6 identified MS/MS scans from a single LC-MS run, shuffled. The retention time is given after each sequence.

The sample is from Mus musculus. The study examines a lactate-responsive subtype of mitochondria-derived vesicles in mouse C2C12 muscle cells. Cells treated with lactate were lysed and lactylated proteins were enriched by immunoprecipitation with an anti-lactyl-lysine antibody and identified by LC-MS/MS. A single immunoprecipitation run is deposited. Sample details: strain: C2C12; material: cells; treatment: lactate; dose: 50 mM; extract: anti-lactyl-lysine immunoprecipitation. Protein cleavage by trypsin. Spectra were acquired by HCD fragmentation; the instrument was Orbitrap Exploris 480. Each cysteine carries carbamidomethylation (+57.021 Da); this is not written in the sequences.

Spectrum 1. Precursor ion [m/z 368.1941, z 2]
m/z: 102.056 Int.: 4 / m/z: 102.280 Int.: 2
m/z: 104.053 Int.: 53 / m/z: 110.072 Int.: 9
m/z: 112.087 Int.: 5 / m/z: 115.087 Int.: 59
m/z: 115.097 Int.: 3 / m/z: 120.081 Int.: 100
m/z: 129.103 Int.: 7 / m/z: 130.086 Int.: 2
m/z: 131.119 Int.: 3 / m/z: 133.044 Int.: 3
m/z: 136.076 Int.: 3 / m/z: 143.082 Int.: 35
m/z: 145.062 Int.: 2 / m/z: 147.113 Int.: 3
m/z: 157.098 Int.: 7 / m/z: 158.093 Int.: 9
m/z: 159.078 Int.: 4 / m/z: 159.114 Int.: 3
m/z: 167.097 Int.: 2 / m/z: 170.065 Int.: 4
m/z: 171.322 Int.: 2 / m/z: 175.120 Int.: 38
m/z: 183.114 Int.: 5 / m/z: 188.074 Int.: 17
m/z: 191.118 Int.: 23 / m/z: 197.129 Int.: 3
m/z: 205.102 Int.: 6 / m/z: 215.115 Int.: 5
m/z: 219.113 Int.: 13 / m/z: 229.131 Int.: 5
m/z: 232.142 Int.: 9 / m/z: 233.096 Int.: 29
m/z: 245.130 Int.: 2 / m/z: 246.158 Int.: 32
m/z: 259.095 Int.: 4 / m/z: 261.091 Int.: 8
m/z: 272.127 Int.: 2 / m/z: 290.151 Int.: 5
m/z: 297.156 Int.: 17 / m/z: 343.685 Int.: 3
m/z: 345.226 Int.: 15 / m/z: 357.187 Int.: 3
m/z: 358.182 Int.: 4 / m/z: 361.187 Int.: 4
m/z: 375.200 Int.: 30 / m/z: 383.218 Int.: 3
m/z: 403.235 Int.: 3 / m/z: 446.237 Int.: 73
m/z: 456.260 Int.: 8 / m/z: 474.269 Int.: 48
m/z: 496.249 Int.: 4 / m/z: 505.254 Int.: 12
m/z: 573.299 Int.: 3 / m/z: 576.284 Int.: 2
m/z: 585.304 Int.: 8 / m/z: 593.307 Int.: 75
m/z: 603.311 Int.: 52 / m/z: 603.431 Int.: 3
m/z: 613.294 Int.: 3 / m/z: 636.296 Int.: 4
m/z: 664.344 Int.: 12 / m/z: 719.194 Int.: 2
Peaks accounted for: 175.120: y1 +R, 246.158: y2 +A, 375.200: y3 +E, 446.237: y4 +A, 593.307: y5 +F, 297.156: y5++, 664.344: y6 +A, 143.082: b2 +AA, 290.151: b3 +F, 361.187: b4 +A, 158.093: y1-NH3, 229.131: y2-NH3, 357.187: y3-H2O, 576.284: y5-NH3, 115.087: a2, 191.118: AF-CO internal, 219.113: AF internal, 272.127: AEA internal, 102.056: imm E, 112.087: imm R-NH3, 120.081: imm F
First choice: AAFAEAR (confidence 0.99)
Elution time: 11.5 minutes

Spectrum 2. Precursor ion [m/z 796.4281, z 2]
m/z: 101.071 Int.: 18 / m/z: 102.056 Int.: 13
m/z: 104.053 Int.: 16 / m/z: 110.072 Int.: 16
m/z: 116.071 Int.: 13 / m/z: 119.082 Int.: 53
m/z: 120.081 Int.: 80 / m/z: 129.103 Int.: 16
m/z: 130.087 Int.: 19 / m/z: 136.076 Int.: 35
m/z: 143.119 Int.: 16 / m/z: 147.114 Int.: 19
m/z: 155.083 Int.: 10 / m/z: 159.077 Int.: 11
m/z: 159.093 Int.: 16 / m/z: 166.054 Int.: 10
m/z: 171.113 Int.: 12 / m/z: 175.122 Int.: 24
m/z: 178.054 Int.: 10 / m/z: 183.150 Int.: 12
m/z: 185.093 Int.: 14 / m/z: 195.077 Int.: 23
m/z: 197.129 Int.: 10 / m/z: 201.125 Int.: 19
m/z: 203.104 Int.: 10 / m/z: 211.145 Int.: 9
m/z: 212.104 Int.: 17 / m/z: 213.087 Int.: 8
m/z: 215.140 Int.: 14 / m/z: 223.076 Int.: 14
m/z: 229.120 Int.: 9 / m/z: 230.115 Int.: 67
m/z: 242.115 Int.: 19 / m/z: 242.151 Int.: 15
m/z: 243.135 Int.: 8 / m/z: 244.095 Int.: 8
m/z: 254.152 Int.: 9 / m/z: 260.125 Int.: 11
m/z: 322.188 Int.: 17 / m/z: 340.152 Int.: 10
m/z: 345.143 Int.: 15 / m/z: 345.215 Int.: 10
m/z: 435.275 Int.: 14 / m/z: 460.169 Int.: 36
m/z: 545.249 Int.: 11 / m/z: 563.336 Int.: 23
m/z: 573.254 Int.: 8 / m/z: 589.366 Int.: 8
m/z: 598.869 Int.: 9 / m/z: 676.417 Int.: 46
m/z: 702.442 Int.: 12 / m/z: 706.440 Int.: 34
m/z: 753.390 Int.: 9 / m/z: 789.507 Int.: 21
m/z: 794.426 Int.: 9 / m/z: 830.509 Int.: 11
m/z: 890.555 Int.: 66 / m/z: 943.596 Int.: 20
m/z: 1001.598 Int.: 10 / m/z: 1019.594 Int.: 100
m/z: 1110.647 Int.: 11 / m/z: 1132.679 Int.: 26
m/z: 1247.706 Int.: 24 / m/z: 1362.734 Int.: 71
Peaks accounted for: 175.122: y1 +R, 322.188: y2 +F, 435.275: y3 +L, 563.336: y4 +Q, 676.417: y5 +L, 789.507: y6 +I, 890.555: y7 +T, 1019.594: y8 +E, 1132.679: y9 +I, 1247.706: y10 +D, 1362.734: y11 +D, 230.115: b2 +TQ, 345.143: b3 +D, 460.169: b4 +D, 573.254: b5 +I, 212.104: b2-H2O, 213.087: b2-NH3, 197.129: TI-H2O internal, 201.125: DI-CO internal, 215.140: TI internal, 229.120: DI internal, 242.151: LQ internal, 243.135: IE internal, 244.095: QD internal, 101.071: imm Q, 102.056: imm E, 120.081: imm F
First choice: TQDDIETILQLFR (confidence 0.90)
Elution time: 29.9 minutes

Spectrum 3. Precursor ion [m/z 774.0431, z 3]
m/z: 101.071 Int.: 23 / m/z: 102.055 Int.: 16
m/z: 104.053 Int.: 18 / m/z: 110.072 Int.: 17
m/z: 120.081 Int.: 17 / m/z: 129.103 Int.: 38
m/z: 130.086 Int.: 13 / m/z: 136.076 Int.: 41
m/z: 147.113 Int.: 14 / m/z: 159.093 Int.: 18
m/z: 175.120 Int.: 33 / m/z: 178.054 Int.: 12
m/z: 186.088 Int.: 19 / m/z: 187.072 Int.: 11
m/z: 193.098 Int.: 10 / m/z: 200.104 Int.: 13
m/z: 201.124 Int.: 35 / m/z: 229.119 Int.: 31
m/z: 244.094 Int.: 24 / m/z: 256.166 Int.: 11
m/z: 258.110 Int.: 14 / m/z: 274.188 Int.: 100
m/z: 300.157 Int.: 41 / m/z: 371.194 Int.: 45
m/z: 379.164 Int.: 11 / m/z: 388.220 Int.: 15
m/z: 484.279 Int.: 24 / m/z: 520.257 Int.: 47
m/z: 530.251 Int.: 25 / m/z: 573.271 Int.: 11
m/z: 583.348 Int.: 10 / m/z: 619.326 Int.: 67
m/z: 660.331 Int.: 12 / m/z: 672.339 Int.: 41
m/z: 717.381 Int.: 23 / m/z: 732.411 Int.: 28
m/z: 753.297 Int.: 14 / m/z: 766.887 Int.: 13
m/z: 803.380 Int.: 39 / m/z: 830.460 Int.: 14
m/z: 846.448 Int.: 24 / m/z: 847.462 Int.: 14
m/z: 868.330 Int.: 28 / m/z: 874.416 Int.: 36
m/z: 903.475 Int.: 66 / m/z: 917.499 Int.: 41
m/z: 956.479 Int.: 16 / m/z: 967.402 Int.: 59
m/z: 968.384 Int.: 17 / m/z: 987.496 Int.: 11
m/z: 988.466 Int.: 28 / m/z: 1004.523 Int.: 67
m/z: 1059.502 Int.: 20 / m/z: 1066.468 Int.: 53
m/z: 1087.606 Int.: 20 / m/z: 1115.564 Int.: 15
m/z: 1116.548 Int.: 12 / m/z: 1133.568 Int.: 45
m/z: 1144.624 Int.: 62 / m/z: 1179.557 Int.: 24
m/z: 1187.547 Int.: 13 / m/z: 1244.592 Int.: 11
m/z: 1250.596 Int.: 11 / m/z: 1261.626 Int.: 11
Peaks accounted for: 175.120: y1 +R, 274.188: y2 +V, 520.257: y4 +MD, 619.326: y5 +V, 732.411: y6 +L, 846.448: y7 +N, 903.475: y8 +G, 1004.523: y9 +T, 1133.568: y10 +E, 1261.626: y11 +Q, 573.271: b4, 672.339: b5 +V, 803.380: b6 +M, 874.416: b7 +A, 988.466: b8 +N, 1059.502: b9 +A, 530.251: b9++, 1187.547: b10 +Q, 987.496: y9-NH3, 1115.564: y10-H2O, 1116.548: y10-NH3, 1244.592: y11-NH3, 186.088: AN internal, 200.104: AQ internal, 201.124: EV-CO internal, 229.119: EV internal, 258.110: QE internal, 101.071: imm Q, 102.055: imm E, 104.053: imm M, 159.093: imm W
First choice: KWEEVMANAQETGNLVMDVR (confidence 0.99)
Elution time: 22.8 minutes

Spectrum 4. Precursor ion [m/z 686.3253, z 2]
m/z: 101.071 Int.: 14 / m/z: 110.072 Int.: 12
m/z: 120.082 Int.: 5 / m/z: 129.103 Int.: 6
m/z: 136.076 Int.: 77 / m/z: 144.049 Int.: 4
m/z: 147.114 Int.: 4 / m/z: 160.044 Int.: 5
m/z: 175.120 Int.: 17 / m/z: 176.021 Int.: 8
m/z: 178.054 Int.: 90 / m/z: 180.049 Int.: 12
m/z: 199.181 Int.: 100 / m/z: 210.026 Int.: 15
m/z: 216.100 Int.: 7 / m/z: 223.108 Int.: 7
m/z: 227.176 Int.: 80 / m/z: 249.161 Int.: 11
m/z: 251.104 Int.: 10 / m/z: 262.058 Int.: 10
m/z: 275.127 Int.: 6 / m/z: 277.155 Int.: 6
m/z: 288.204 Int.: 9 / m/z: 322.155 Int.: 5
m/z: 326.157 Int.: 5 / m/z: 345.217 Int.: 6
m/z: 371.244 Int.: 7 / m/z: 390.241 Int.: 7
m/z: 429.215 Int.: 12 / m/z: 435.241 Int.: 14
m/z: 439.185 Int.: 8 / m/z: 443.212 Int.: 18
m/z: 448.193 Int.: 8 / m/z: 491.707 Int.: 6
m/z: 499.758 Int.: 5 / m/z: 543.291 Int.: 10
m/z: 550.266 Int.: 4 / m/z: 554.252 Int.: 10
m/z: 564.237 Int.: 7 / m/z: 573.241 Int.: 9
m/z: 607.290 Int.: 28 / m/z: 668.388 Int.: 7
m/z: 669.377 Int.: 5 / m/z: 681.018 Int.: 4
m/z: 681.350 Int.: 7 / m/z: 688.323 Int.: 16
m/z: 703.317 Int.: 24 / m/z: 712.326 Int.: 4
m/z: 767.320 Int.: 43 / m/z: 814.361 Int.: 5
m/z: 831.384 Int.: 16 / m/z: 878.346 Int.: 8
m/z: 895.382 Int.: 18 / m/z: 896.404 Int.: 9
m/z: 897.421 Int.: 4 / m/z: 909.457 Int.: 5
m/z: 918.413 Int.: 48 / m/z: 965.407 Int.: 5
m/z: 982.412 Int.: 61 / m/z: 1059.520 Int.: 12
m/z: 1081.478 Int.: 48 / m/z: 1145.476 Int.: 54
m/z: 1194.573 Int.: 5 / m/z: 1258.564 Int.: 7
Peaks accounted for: 175.120: y1 +R, 322.155: y2 +M[+15.9949], 435.241: y3 +L, 550.266: y4 +D, 607.290: y5 +G, 767.320: y6 +C, 895.382: y7 +Q, 448.193: y7++, 982.412: y8 +S, 491.707: y8++, 1145.476: y9 +Y, 573.241: y9++, 1258.564: y10 +L, 227.176: b2 +IL, 390.241: b3 +Y, 371.244: y3-CH4SO, 543.291: y5-CH4SO, 703.317: y6-CH4SO, 831.384: y7-CH4SO, 878.346: y7-NH3, 439.185: y7-H2O++, 918.413: y8-CH4SO, 1081.478: y9-CH4SO, 564.237: y9-H2O++, 199.181: a2, 216.100: SQ internal, 223.108: YS-CO internal, 249.161: LY-CO internal, 251.104: YS internal, 277.155: LY internal, 101.071: imm Q, 136.076: imm Y
First choice: ILYSQCGDLM[+15.9949]R (confidence 0.99)
Elution time: 15.8 minutes

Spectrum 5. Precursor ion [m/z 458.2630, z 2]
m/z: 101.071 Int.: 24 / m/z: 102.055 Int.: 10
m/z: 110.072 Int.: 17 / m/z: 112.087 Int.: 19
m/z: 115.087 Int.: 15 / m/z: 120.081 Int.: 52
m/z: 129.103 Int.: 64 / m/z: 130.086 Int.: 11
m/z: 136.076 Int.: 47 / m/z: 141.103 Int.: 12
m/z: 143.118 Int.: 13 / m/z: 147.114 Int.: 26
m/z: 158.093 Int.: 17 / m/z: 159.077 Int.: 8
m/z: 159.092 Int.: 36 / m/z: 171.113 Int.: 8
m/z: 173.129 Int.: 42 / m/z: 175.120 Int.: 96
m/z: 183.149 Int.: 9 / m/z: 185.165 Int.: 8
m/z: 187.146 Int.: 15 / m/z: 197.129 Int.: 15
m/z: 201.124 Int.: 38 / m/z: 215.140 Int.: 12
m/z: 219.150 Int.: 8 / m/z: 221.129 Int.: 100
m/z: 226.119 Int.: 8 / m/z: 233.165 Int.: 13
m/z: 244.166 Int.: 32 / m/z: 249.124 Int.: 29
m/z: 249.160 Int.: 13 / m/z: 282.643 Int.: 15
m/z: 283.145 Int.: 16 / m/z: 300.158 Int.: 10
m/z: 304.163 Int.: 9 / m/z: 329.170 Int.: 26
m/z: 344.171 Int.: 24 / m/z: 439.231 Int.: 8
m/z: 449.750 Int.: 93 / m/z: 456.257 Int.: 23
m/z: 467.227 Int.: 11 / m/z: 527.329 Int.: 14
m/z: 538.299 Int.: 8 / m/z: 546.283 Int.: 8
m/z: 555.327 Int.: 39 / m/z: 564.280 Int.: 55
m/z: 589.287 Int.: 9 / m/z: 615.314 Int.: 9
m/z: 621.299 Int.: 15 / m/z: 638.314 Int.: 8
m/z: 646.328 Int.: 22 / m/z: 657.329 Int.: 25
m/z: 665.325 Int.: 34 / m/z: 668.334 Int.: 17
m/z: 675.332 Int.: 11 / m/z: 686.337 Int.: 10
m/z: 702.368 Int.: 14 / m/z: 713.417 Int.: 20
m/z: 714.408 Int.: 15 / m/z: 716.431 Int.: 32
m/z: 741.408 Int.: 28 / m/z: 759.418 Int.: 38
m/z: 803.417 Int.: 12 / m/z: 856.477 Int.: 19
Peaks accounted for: 175.120: y1 +R, 646.328: y5, 759.418: y6 +L, 456.257: b4, 555.327: b5 +V, 741.408: b6 +W, 158.093: y1-NH3, 344.171: y2-NH3, 439.231: b4-NH3, 538.299: b5-NH3, 527.329: a5, 713.417: a6, 449.750: precursor-NH3++, 300.158: LGE internal, 102.055: imm E, 112.087: imm R-NH3, 159.092: imm W
First choice: RLGEVWR (confidence 0.98)
Elution time: 14.1 minutes

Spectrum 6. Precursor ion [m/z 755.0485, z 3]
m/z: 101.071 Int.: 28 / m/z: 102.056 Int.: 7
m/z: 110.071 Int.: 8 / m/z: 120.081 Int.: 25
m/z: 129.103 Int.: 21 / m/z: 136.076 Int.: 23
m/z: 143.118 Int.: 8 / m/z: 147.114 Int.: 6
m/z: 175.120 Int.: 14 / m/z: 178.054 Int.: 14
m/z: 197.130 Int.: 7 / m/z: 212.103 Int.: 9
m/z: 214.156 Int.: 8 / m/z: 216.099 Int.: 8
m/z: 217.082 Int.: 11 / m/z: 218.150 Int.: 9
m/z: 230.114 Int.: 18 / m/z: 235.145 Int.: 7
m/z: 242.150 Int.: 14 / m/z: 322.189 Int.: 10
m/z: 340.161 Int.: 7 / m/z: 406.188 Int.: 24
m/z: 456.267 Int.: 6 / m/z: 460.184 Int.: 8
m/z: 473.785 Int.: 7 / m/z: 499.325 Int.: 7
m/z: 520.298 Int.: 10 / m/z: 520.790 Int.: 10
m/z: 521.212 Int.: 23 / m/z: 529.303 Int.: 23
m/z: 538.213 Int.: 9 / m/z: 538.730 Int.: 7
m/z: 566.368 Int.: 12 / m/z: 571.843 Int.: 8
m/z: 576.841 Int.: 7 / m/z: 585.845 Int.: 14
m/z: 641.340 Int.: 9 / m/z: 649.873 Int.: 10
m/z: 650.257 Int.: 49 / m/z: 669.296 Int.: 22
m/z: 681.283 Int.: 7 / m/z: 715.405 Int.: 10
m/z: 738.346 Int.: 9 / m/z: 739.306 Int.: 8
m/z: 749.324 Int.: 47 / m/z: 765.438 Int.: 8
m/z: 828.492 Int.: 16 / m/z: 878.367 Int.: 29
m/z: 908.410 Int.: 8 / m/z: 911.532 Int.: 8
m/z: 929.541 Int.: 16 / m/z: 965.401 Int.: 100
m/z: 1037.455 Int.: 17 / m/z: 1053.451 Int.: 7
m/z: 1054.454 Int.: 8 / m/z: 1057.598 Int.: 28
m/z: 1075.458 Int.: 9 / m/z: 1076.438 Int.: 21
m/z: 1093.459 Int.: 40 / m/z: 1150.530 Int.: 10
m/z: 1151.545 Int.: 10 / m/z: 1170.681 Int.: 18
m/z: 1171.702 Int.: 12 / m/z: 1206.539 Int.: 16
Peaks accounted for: 175.120: y1 +R, 406.188: y3 +AC, 521.212: y4 +D, 650.257: y5 +E, 749.324: y6 +V, 878.367: y7 +E, 965.401: y8 +S, 1093.459: y9 +Q, 1206.539: y10 +L, 129.103: b2++ +KK, 499.325: b4 +LE, 715.405: b6 +TD, 828.492: b7 +L, 929.541: b8 +T, 1057.598: b9 +Q, 529.303: b9++, 1170.681: b10 +L, 585.845: b10++, 649.873: b11++ +Q, 1075.458: y9-H2O, 1076.438: y9-NH3, 538.730: y9-NH3++, 911.532: b8-H2O, 456.267: b8-H2O++, 520.298: b9-H2O++, 520.790: b9-NH3++, 576.841: b10-H2O++, 214.156: QL-CO internal, 216.099: QS internal, 217.082: TD internal, 242.150: QL internal, 101.071: imm Q, 102.056: imm E
First choice: KKLETDLTQLQSEVEDACR (confidence 0.99)
Probable co-eluting peptide: AGTQIENIDEDFR (2+, m/z 754.36): 230.114: b3, 322.189: y2, 681.283: y5, 908.410: y7, 1037.455: y8
Elution time: 19.4 minutes